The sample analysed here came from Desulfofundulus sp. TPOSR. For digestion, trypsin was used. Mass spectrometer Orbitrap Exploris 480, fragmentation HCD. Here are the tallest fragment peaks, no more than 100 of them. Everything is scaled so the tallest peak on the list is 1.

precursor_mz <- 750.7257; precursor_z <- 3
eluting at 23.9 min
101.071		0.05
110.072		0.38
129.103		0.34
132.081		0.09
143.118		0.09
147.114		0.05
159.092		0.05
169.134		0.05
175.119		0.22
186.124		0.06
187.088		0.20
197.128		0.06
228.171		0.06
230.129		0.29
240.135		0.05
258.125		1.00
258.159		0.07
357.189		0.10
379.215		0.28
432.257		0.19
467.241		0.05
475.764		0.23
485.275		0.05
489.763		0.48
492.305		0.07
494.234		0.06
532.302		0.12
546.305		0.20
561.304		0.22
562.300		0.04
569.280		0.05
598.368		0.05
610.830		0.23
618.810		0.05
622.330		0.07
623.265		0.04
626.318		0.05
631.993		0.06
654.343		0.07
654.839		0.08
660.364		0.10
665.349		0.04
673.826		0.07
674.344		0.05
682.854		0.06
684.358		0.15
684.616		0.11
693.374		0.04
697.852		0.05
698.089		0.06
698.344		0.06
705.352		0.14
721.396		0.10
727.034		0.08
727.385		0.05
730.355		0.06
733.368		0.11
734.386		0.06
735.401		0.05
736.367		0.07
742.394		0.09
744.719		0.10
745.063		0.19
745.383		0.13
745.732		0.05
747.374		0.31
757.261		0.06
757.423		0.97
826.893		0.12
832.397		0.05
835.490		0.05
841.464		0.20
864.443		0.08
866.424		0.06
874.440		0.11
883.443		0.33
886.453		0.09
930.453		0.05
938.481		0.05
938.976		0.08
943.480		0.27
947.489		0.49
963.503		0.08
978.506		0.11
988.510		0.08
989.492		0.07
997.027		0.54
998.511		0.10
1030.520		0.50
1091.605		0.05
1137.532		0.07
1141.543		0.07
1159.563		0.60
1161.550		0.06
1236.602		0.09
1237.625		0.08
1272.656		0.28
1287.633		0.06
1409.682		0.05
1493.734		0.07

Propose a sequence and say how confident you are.
- AWVKLNEHLESGEPVEGTVR (firm)

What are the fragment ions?
imm. H	110.072
imm. W	159.092
internal-PV-CO	169.134
y1	175.119
internal-PV	197.128
internal-VK	228.171
a2	230.129
b2	258.125
b3	357.189
y7²⁺	379.215
y4	432.257
internal-KLNE	485.275
b8²⁺	489.763
internal-LNEH	494.234
b9²⁺	546.305
y5	561.304
b5	598.368
b10²⁺	610.830
y17³⁺	631.993
b11²⁺	654.343
b11²⁺ 13C	654.839
y6	660.364
b12-NH3²⁺	674.344
b12²⁺	682.854
y13²⁺	705.352
p-H2O³⁺	744.719
b13²⁺	747.374
y7	757.423
y15²⁺	826.893
b7	841.464
y16-H2O²⁺	874.440
y16²⁺	883.443
y8	886.453
b17²⁺	938.481
y17-NH3²⁺	938.976
y9	943.480
y17²⁺	947.489
b8	978.506
y18-NH3²⁺	988.510
y18²⁺	997.027
y10	1030.520
b9	1091.605
y11-H2O	1141.543
y11	1159.563
y12	1272.656
y13	1409.682
b13	1493.734